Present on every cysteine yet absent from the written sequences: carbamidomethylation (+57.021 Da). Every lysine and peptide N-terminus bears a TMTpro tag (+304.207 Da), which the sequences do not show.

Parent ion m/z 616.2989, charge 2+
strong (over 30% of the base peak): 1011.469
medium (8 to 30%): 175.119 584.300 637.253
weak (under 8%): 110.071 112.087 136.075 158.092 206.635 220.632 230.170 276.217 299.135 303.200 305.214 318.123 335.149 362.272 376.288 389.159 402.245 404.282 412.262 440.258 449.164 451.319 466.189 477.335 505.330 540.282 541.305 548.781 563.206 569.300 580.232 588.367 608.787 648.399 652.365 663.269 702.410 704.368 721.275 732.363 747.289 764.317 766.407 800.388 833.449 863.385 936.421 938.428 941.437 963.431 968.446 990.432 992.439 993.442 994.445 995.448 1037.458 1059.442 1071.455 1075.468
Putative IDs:
#1 VTM(ox)NMCR 90%
Chemical formula: C42[13C]7H87N13[15N]2O15S3
Mass error: -0.9 ppm
Intensity explained: 28%
Bonds covered: 6 of 6
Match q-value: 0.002
Neutral mass: 1230.583 Da
Residues the ladder does not order: none
Fragment ions: 112.087 immonium R-NH3, 158.092 y(1)-NH3+, 175.119 y(1)+, 305.214 intact tag, 318.123 y(2)-NH3+, 335.149 y(2)+, 376.288 a(1)+, 404.282 b(1)+, 449.164 y(3)-NH3+, 466.189 y(3)+, 477.335 a(2)+, 505.330 b(2)+, 563.206 y(4)-NH3+, 580.232 y(4)+, 584.300 precursor-CH4SO++, 588.367 b(3)-CH4SO+, 652.365 b(3)+, 663.269 y(5)-CH4SO+, 702.410 b(4)-CH4SO+, 764.317 y(6)-CH4SO+, 766.407 b(4)+, 833.449 b(5)-CH4SO+

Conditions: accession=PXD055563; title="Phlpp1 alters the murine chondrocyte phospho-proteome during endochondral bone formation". Organism of origin: Mus musculus. The sample: material: chondrocytes; extract: total protein (unenriched); fraction: 02. The digest was prepared with trypsin. Analysis was carried out on Orbitrap Fusion Lumos.